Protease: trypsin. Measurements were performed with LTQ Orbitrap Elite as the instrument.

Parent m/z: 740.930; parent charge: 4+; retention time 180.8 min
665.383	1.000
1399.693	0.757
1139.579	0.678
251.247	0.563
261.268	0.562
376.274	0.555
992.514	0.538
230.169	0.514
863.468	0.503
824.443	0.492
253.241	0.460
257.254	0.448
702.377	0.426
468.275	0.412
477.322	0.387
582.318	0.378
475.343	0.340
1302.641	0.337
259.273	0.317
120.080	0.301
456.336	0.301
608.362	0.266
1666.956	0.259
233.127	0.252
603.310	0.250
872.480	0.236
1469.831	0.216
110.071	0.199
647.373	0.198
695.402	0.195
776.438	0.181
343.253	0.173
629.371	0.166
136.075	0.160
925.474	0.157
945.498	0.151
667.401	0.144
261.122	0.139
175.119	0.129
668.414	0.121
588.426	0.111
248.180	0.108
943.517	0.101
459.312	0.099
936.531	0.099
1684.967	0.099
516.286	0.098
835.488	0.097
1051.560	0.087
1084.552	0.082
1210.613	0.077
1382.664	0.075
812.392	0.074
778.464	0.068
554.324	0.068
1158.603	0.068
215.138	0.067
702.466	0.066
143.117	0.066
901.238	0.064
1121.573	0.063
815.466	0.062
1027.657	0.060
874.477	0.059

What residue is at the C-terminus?
Lysine [K].

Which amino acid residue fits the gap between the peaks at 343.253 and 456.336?
Subtraction gives 113.083, which matches the residue mass of leucine or isoleucine (L/I) (113.084).

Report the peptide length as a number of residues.
A total of 21 residues.

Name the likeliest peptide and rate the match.
* [TMT6plex]-IIPDK[TMT6plex]DNNTLTIIDTGIGMTK[TMT6plex] - very strong, 99%

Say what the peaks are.
665.383,y4
376.274,y1
230.169,tag ion
477.322,y2
456.336,b2
608.362,y3
1469.831,b9
647.373,y4-H2O
343.253,b1
668.414,b4
459.312,y2-H2O
936.531,y7
835.488,y6
1051.560,y8
778.464,y5

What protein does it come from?
Heat shock protein 90 (hsp90-2, C0Z203), residues 76 to 96; number of other genes with the same peptide: 2.

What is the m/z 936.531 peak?
The peak at m/z 936.531 is the ion y7, which here means the last 7 residues (TGIGMTK), charge 1+.

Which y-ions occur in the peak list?
y1, y2, y3, y4, y5, y6, y7 and y8.

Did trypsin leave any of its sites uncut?
1 in total, after K5.